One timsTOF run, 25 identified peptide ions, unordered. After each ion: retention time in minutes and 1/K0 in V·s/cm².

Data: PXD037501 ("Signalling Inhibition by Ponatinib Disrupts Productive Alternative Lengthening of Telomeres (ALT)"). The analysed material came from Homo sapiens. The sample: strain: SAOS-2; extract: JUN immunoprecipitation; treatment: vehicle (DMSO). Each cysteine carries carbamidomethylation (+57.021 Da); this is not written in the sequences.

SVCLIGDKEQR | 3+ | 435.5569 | 18.3 min | 0.700
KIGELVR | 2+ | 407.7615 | 13.7 min | 0.746
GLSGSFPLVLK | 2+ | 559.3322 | 67.4 min | 0.846
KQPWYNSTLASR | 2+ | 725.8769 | 26.5 min | 0.938
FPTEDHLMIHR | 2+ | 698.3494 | 29.7 min | 0.924
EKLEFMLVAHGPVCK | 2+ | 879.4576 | 46.6 min | 1.059
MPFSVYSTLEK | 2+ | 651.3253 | 57.9 min | 0.894
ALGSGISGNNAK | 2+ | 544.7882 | 13.7 min | 0.821
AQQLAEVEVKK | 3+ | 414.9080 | 16.8 min | 0.706
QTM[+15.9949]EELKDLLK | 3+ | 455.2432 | 38.0 min | 0.718
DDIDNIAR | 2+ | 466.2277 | 24.2 min | 0.754
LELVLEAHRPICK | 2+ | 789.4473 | 33.7 min | 0.999
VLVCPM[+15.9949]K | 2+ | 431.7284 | 15.2 min | 0.748
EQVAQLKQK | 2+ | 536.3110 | 8.1 min | 0.821
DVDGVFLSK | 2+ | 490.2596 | 43.2 min | 0.792
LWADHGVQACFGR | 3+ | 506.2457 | 38.8 min | 0.785
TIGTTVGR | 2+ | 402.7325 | 13.3 min | 0.743
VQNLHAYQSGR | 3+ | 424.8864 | 12.2 min | 0.747
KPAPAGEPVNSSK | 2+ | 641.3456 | 7.7 min | 0.854
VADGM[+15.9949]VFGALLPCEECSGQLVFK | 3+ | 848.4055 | 79.9 min | 0.908
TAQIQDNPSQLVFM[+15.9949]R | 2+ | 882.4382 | 52.4 min | 1.034
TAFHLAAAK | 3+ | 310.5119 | 16.7 min | 0.693
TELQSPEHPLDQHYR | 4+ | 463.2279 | 22.5 min | 0.764
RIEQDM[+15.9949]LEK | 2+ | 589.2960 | 12.1 min | 0.844
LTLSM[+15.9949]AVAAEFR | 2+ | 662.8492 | 65.7 min | 0.915